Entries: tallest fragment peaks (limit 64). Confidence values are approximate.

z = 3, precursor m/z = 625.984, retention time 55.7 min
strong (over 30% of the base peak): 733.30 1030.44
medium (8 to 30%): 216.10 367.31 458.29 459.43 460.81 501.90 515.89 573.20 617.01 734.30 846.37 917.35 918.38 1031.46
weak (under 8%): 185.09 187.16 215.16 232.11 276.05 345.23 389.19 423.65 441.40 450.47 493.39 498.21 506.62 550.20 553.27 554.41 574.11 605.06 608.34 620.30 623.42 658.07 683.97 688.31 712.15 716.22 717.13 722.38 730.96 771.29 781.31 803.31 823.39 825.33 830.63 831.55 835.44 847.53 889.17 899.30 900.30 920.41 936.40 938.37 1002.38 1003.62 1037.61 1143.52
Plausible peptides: unidentified
Precursor neutral mass: 1874.930 Da

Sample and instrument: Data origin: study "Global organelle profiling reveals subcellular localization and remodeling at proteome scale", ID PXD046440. The study covers Homo sapiens and Human coronavirus OC43. Conditions of this sample: strain: HEK293; material: cells. Cleaved with trypsin. Instrument: Orbitrap Fusion Lumos, HCD. The fragment scans are low resolution (about ±0.5 m/z).